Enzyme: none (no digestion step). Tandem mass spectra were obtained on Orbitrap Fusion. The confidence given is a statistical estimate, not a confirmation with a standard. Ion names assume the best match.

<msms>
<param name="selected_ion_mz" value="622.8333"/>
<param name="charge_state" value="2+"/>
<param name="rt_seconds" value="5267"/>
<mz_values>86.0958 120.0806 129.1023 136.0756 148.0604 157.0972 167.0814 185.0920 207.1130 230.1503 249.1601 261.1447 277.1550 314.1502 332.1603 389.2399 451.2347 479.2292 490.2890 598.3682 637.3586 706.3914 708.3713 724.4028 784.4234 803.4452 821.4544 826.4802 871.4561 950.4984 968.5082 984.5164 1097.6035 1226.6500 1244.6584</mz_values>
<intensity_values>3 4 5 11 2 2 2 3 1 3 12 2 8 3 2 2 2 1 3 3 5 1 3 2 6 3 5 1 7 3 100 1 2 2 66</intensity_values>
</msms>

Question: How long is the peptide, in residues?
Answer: 10 residues.

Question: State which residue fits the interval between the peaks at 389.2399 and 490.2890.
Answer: Gap of 101.0491 observed, consistent with residue mass 101.0477 for threonine (T).

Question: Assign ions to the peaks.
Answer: 148.0604 [y1], 261.1447 [y2], 389.2399 [y3], 490.2890 [y4], 637.3586 [y5], 784.4234 [y6], 871.4561 [y7], 968.5082 [y8], 277.1550 [b2], 984.5164 [b8], 1097.6035 [b9], 950.4984 [y8-H2O], 249.1601 [a2], 1244.6584 [precursor], 157.0972 [int(PS-CO)], 167.0814 [int(PS-H2O)], 185.0920 [int(PS)], 230.1503 [int(TK)], 314.1502 [int(PSF-H2O)], 332.1603 [int(PSF)], 479.2292 [int(PSFF)], 708.3713 [int(PSFFTK)], 86.0958 [imm L/I], 120.0806 [imm F], 136.0756 [imm Y]

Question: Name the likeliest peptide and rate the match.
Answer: YLPSFFTKLE - 0.99

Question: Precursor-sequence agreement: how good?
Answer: Expected m/z 622.8317; deviation +2.5 ppm.

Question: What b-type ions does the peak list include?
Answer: b2, b8 and b9.

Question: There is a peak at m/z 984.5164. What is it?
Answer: It is b8 at m/z 984.5164: the first 8 residues (YLPSFFTK), charge 1+.

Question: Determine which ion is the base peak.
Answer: m/z: 968.5082 | Ion: y8 | Description: the last 8 residues (PSFFTKLE), charge 1+